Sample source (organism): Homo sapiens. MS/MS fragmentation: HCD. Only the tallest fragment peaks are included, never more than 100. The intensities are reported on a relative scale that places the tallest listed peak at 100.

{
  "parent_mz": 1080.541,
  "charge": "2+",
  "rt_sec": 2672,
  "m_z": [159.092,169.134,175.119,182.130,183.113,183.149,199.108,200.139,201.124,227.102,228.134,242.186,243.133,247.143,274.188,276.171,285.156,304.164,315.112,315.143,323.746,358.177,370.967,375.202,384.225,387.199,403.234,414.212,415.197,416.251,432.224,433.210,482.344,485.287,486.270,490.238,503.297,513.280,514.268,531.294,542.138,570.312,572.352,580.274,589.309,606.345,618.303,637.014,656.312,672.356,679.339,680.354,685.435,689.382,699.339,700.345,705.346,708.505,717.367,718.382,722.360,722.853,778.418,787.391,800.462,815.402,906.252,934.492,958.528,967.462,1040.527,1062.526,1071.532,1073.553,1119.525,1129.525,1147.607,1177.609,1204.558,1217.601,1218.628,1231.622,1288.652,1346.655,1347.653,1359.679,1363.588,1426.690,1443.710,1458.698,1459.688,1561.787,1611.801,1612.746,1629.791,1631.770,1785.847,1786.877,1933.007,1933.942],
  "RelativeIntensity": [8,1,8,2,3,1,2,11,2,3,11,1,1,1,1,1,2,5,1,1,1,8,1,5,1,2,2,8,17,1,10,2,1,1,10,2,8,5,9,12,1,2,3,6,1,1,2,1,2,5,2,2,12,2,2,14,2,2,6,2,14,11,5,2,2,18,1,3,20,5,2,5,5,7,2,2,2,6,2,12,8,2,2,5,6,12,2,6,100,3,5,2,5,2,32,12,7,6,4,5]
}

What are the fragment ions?
mz,ion
159.09,imm W
175.12,y1
199.11,int(PE-CO)
200.14,a2
227.10,int(PE)
228.13,b2
247.14,int(VF)
274.19,y2
304.16,int(VFG)
358.18,b3-NH3
375.20,b3
403.23,int(VFGV)
414.21,b4-H2O
415.20,b4-NH3
432.22,b4
503.30,a5
513.28,b5-H2O
514.27,b5-NH3
531.29,b5
572.35,y5
685.44,y6
689.38,a6
700.35,b6-NH3
717.37,b6
722.36,y14^2
800.46,y7
815.40,y15^2
958.53,y9
1071.53,precursor-H2O^2
1073.55,y10
1217.60,y12
1346.66,y13
1347.65,y13 13C
1426.69,y14-NH3
1443.71,y14
1611.80,y15-H2O
1612.75,y15-NH3
1629.79,y15

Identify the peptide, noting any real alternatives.
#1 QVFGVWPEGSDGTDINALVR: 99%